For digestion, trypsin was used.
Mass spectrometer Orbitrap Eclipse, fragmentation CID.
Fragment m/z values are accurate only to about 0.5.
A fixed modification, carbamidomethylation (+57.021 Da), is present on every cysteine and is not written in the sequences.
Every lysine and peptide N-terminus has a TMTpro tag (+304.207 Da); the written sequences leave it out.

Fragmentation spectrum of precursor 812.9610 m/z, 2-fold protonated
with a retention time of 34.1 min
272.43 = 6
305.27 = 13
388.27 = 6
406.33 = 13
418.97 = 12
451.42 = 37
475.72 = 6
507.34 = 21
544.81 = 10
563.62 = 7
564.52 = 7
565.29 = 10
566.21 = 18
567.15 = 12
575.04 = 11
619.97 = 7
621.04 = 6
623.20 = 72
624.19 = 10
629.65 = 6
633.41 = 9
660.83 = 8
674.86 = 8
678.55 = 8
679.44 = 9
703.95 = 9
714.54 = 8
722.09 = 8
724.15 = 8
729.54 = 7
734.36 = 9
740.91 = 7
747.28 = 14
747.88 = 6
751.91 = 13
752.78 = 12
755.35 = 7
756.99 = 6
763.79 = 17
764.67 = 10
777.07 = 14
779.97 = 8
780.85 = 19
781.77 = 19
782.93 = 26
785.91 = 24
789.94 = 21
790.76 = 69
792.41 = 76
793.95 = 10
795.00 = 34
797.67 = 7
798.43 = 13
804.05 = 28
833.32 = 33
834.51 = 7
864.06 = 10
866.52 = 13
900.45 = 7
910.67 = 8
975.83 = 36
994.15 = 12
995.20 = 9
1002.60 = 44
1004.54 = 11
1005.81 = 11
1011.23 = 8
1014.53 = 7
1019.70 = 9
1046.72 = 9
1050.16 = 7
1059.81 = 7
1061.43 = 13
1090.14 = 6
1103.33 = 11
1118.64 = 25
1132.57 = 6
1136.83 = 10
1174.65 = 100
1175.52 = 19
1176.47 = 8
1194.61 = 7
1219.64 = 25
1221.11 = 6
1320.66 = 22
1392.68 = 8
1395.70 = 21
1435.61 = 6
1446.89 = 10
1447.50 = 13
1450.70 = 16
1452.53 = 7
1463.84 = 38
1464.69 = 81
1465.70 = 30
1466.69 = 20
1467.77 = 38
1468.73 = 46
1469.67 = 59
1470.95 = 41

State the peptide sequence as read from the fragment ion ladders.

The precursor appears at m/z 812.9610 with charge 2+; its neutral mass is 1623.907 Da.

The y-ion series, read from the C-terminus, with a start of 19.018 (water plus a proton):
y1 451.42: +432.40 = K(+304.21)
y3 623.20: +171.78 = a gap that could be A + T, or D + G
y ion 1004.54: +381.34 = a stretch that the mass alone does not identify
y ion 1118.64: +114.10 = a mass that would fit N, or G + G
y ion 1219.64: +101.00 = T
Delta (MH+ - last y): 405.27 = T with the terminal +304.21

b ions: N-terminus first, starting mass one proton (1.007):
b1 406.33: +405.32 = T with the terminal +304.21
b2 507.34: +101.01 = T
b ion 678.55: +171.21 = a gap that could be G + N
b ion 792.41: +113.86 = N
b ion 1002.60: +210.19 = a gap that could be L/I + P
b ion 1174.65: +172.05 = a gap that could be A + T, or D + G
Delta mass, final b ion to full peptide (MH+ minus water): 432.25 = K(+304.21)

Between the cleavages of b 678.55 and y 1004.54, by the precursor mass: 57.17 = G

These singly charged ions give only part of the sequence: TT[114.10 Da]GN[210.19 Da][172.05 Da]K.

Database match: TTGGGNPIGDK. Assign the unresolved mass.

114.10 = GG (calculated 114.043)
210.19 = PI (calculated 210.137)
172.05 = GD (calculated 172.048)
The whole peptide comes to 1623.908 Da, against 1623.907 measured.

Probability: 99%
Assignments: 406.33 (b1), 451.42 (y1), 507.34 (b2), 623.20 (y3), 624.19 (y3 13C), 678.55 (b5), 792.41 (b6), 804.05 (precursor-H2O 2+), 1002.60 (b8), 1004.54 (y7), 1118.64 (y9), 1174.65 (b10), 1175.52 (b10 13C), 1219.64 (y10)